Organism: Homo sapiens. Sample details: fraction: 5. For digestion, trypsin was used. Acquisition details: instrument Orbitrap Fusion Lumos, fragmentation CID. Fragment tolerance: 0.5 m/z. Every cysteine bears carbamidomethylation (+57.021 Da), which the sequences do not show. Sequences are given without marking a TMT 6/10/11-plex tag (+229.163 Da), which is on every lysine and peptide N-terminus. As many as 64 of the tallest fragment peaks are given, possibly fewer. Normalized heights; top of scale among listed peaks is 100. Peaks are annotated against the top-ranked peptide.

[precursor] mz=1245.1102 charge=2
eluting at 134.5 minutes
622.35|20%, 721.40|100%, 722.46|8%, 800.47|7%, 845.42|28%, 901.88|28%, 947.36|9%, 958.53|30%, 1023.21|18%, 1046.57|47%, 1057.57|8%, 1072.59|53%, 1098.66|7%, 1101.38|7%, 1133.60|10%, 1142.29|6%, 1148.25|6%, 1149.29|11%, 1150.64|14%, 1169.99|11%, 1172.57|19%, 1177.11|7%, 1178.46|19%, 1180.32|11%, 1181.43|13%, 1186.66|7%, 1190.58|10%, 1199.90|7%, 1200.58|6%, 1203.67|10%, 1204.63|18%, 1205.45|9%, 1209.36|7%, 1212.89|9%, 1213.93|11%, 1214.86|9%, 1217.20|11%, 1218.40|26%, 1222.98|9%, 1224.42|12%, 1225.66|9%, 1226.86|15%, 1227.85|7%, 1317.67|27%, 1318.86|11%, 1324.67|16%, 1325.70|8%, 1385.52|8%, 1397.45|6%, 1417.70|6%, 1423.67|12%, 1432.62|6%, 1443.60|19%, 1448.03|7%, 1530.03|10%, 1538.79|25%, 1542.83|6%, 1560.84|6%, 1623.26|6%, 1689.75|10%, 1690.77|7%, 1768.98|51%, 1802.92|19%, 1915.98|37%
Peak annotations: b3 622.35, b4 721.40, b4 isotope 722.46, b6 947.36, b7 1046.57, y9 1057.57, b8 1133.60, y10 1172.57, b9-H2O 1186.66, b9 1204.63, b9 isotope 1205.45, b10 1317.67, b10 isotope 1318.86, b11 1432.62, y13 1443.60, b12 1560.84, b13 1689.75, b13 isotope 1690.77, y16 1768.98, b14 1802.92, b15 1915.98
Ranking:
1. DNYVPEVSALDQEIIEVDPD (firm)
Modified residues: only the fixed ones; Organism: Homo sapiens; Termini: one end was not made by the enzyme